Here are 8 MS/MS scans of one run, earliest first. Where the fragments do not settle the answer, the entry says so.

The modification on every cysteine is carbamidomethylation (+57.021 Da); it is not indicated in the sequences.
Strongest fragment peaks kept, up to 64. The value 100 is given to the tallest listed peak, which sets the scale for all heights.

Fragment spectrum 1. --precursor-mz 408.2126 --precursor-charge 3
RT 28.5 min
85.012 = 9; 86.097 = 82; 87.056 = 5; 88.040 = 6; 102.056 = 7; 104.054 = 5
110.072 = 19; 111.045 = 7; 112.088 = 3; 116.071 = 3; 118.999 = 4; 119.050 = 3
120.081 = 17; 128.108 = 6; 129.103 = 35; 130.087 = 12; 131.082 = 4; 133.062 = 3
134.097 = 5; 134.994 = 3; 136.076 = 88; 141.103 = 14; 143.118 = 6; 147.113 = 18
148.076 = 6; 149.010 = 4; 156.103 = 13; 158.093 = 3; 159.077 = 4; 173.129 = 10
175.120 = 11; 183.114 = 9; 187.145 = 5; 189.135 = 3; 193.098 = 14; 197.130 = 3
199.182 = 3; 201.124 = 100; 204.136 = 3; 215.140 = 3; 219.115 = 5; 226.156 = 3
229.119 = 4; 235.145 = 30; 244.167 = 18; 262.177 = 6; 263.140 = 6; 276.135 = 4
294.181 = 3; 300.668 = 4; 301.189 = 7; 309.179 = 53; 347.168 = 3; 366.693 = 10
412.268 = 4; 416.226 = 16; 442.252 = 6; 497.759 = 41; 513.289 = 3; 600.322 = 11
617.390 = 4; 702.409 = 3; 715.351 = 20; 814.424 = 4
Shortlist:
1) DIYVDSANR(me)R (85%)
Modifications: methylation on R9; Intensity explained: 62%; Backbone bonds with an ion: 5 of 9; From protein: histidine kinase (KsCSTR_14580, Q1Q1C9); Protein's organism: Kuenenia stuttgartiensis; Observed mass: 1221.616 Da
Fragment matches: 86.097 is Imm-L/I | 87.056 is Imm-N | 88.040 is a1 | 112.088 is Imm-R-17 | 131.082 is internal SA-28 | 136.076 is Imm-Y | 158.093 is y1-17 | 159.077 is internal SA | 175.120 is y1 | 201.124 is a2 | 229.119 is b2 | 235.145 is internal YV-28 | 263.140 is internal YV | 300.668 is y5-17^2 | 309.179 is y5^2 | 366.693 is y6^2 | 416.226 is y7^2 | 442.252 is y3-17 | 497.759 is y8^2 | 513.289 is y4-17 | 600.322 is y5-17 | 715.351 is y6-17 | 814.424 is y7-17

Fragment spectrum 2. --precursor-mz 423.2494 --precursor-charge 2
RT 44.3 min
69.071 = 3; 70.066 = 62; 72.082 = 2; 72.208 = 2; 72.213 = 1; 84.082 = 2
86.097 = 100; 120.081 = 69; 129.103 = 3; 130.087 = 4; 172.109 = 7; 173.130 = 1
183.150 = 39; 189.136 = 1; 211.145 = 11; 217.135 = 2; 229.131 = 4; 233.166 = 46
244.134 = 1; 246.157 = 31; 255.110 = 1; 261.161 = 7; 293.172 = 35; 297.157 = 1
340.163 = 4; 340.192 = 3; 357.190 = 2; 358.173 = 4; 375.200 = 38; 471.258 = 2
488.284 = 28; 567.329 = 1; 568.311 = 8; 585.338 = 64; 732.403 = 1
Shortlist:
1) IFPIEGR(me) (90%)
Modifications: methylation on R7; Intensity explained: 95%; Backbone bonds with an ion: 6 of 6; From protein: Hydrazine synthase subunit alpha (kuste2861, Q1Q0T2); Protein's organism: Kuenenia stuttgartiensis; Observed mass: 844.484 Da
Fragment matches: 70.066 is Imm-P | 86.097 is Imm-L/I | 120.081 is Imm-F | 172.109 is y1-17 | 183.150 is internal PI-28 | 189.136 is y1 | 211.145 is internal PI | 229.131 is y2-17 | 233.166 is a2 | 246.157 is y2 | 261.161 is b2 | 293.172 is y5^2 | 357.190 is y3-18 | 358.173 is y3-17 | 375.200 is y3 | 471.258 is y4-17 | 488.284 is y4 | 567.329 is y5-18 | 568.311 is y5-17 | 585.338 is y5 | 732.403 is y6

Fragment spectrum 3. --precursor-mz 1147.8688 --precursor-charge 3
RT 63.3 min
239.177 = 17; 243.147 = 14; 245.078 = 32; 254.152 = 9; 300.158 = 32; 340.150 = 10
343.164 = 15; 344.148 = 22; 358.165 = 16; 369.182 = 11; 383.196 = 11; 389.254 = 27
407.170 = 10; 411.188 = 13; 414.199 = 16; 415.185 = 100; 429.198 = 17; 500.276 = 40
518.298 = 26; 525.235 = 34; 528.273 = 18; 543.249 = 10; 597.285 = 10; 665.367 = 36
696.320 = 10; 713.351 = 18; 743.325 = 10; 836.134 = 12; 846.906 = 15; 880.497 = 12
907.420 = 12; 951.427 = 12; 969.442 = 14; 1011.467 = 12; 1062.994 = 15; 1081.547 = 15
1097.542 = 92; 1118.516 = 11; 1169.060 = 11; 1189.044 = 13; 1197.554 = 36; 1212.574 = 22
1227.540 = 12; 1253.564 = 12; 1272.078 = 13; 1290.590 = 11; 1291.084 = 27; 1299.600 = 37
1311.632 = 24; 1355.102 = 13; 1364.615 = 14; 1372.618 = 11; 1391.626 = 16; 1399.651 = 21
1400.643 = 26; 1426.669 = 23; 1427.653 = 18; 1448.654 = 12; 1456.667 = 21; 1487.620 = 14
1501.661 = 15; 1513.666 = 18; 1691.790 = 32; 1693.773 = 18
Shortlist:
1) AVEDLNAEGFGTLTSQDHQDVDGCSKFENKK picked at isotope +2 (99%)
Modifications: only the fixed ones; Intensity explained: 66%; Backbone bonds with an ion: 19 of 30; From protein: Nitrite oxidoreductase subunit C (nrxC, Q1PZD4); Protein's organism: Kuenenia stuttgartiensis; Observed mass: 3440.585 Da (M+2 peak)
Fragment matches: 243.147 is internal NK | 245.078 is internal ED | 300.158 is b3 | 340.150 is internal EDL-18 | 343.164 is internal DLN | 344.148 is internal VED | 358.165 is internal EDL | 389.254 is y3 | 414.199 is internal DLNA | 415.185 is b4 | 500.276 is y4-18 | 518.298 is y4 | 528.273 is b5 | 665.367 is y5 | 696.320 is b7-17 | 713.351 is b7 | 880.497 is y7 | 1011.467 is y17^2 | 1097.542 is y9 | 1118.516 is y19^2 | 1169.060 is y20^2 | 1189.044 is y21-17^2 | 1197.554 is y21^2 | 1212.574 is y10 | 1290.590 is y23-18^2 | 1291.084 is y23-17^2 | 1299.600 is y23^2 | 1311.632 is y11 | 1355.102 is y24-18^2 | 1399.651 is y25^2 | 1426.669 is y12 | 1456.667 is y26^2 | 1691.790 is y14

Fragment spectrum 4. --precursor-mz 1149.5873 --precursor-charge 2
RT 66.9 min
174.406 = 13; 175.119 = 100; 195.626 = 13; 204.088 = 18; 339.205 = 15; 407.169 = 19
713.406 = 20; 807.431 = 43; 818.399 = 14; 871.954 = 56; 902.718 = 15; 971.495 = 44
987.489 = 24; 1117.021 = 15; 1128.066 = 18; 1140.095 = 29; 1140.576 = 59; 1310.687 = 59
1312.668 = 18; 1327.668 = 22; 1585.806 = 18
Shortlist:
1) GPIATDEFRPIEGNSPNVVER picked at isotope +1 (90%)
Modifications: none; Intensity explained: 71%; Backbone bonds with an ion: 7 of 20; From protein: ATP synthase subunit alpha (atpA, Q1Q3H2); Protein's organism: Kuenenia stuttgartiensis; Observed mass: 2297.160 Da (M+1 peak)
Fragment matches: 175.119 is y1 | 339.205 is b4 | 713.406 is y6 | 807.431 is y14^2 | 871.954 is y15^2 | 971.495 is y9 | 987.489 is b9 | 1140.095 is p-18^2 | 1140.576 is p-17^2 | 1310.687 is y12

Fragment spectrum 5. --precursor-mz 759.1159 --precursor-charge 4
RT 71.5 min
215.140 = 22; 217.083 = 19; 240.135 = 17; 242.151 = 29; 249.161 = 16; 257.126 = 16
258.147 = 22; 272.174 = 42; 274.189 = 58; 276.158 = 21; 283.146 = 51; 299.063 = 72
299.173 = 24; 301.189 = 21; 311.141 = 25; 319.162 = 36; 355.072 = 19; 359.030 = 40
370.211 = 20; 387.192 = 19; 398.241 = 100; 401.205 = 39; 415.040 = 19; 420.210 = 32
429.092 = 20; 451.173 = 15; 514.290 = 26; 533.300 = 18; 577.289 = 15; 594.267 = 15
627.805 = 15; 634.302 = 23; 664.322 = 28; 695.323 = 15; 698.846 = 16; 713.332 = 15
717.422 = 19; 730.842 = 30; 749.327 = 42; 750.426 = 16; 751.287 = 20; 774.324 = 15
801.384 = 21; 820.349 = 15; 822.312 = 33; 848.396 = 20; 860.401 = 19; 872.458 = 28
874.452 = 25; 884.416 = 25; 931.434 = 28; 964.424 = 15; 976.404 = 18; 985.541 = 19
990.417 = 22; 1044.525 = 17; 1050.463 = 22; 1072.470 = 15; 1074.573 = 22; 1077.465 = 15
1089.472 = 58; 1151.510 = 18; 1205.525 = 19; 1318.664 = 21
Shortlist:
1) VSEAEKNSEDLAGQIAALQEM(ox)HSATEEK picked at isotope +2 (90%)
Modifications: oxidation on M21; Intensity explained: 20%; Backbone bonds with an ion: 10 of 27; From protein: Exonuclease SbcC (KsCSTR_07100, Q1PZM2); Protein's organism: Kuenenia stuttgartiensis; Observed mass: 3032.434 Da (M+2 peak)
Fragment matches: 258.147 is y2-18 | 276.158 is y2 | 387.192 is b4 | 577.289 is y5 | 594.267 is y10-18^2 | 664.322 is y6 | 695.323 is y12^2 | 698.846 is y13-64^2 | 730.842 is y13^2 | 801.384 is y7 | 884.416 is y8-64 | 1072.470 is b10-17 | 1077.465 is y9 | 1089.472 is b10 | 1205.525 is y10

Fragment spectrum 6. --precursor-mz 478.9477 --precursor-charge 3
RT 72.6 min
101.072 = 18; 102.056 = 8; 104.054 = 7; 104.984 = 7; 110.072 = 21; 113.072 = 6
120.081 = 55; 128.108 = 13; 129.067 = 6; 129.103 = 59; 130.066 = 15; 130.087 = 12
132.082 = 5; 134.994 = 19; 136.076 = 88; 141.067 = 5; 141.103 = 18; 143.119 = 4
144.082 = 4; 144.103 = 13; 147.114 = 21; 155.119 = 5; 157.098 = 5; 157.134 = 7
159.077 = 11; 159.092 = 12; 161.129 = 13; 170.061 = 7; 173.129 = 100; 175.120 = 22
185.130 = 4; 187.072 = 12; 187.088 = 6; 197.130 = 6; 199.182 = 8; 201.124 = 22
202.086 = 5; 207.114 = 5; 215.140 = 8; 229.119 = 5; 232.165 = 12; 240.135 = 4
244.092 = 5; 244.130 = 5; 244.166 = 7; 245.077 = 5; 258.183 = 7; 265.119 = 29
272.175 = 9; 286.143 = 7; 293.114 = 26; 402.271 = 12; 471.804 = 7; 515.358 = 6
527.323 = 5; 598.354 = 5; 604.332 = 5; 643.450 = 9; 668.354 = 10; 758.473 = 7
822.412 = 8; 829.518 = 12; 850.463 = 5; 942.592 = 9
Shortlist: not identified
Observed mass: 1433.821 Da

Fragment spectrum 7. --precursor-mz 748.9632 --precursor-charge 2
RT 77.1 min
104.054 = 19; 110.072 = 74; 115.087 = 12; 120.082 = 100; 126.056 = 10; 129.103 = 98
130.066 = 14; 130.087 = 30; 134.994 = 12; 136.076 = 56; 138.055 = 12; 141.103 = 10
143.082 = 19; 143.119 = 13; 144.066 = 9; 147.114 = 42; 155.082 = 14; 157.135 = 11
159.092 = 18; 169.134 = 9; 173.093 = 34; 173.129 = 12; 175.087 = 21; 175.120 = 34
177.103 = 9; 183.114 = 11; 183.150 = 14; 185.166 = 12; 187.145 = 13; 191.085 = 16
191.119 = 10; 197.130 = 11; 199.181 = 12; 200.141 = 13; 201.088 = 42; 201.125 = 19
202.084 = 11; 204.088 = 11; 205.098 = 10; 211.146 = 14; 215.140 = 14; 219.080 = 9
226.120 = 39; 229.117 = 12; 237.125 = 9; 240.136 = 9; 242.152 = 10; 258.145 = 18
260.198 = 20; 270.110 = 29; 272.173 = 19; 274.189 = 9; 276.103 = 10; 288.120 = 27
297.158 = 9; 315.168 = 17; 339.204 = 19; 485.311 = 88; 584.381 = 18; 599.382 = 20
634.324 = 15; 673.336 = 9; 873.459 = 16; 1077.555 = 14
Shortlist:
1) ISNIKELVPLLEK picked at isotope +1 (40%)
Observed mass: 1495.912 Da (M+1 peak)
Fragment matches: 129.103 is y1-18 | 130.087 is y1-17 | 147.114 is y1 | 173.129 is a2 | 183.114 is b2-18 | 201.125 is b2 | 258.145 is y2-18 | 297.158 is b3-18 | 315.168 is b3 | 599.382 is y5

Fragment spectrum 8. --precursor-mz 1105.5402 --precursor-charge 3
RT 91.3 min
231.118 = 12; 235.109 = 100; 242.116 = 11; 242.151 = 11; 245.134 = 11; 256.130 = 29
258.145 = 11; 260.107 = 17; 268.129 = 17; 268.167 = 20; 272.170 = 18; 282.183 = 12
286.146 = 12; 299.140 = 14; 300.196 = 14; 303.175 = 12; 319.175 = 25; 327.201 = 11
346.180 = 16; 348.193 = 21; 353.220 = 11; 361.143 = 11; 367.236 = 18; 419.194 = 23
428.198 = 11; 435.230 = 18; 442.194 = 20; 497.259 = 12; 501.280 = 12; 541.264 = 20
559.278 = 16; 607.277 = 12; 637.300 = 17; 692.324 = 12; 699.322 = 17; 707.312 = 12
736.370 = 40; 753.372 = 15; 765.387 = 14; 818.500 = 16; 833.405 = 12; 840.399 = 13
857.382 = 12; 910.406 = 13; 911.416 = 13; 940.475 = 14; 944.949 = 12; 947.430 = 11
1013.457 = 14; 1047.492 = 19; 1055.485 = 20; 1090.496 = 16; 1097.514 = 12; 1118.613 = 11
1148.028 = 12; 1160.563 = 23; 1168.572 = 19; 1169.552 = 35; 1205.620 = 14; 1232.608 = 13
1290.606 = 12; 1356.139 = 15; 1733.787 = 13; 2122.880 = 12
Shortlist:
1) MITASVGMAIPSTVGYGYLSEHHAFGETEEK picked at isotope +2 (60%)
Observed mass: 3313.599 Da (M+2 peak)
Fragment matches: 245.134 is b2 | 258.145 is y2-18 | 346.180 is b3 | 692.324 is y6 | 910.406 is y8 | 911.416 is y8+i | 1047.492 is y9 | 1169.552 is y21^2 | 1733.787 is y15

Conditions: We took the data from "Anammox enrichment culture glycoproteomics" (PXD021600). The study's record names Candidatus Kuenenia stuttgartensis and Candidatus Brocadia sapporoensis. Bead-beating lysis, TCA precipitation, reduction/alkylation, trypsin digestion, HLB desalting, optional ZIC glycopeptide enrichment or in-gel digestion; nanoLC C18 on Q Exactive Plus, DDA top10 (MS2 17K or 140K resolution). Recorded for this sample: material: enrichment culture biomass. Enzyme used for proteolysis: trypsin. Peptide fragmentation: HCD.